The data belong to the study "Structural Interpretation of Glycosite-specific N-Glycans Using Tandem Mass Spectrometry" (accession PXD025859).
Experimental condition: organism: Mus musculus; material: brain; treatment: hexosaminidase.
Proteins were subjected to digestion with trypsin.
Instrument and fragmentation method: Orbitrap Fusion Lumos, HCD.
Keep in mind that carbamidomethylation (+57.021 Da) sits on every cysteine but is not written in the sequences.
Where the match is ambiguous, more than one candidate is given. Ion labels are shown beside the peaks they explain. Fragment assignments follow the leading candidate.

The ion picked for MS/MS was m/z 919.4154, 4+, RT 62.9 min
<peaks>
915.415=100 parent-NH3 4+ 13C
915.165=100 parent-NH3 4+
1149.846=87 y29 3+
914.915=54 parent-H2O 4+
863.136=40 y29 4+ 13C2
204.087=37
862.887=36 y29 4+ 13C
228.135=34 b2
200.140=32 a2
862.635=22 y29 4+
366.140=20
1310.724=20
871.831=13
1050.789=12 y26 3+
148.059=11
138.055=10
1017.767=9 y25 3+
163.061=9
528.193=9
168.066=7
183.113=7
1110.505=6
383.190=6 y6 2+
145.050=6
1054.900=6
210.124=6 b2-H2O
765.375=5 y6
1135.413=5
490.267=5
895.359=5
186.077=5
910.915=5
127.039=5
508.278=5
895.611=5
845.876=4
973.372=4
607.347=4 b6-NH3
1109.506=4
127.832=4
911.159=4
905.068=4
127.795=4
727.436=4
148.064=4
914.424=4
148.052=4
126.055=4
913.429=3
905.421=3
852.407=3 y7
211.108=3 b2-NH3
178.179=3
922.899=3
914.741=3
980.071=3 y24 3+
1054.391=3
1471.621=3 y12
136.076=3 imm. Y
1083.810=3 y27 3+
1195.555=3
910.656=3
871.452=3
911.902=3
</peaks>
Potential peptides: {"QVPTVVIECDDNKENVPHEPDYEDSPCLYGR": "probable"}
PTMs: only the fixed ones | Elemental formula: C156H236N42O57S2 | Theoretical neutral mass: 3673.6301 Da | Precursor error: +0.7 ppm | Backbone bonds with an ion: 8 of 30 | Protein: Phosphatase and actin regulator 1 (Phactr1, Q2M3X8) | Taxon: Mus musculus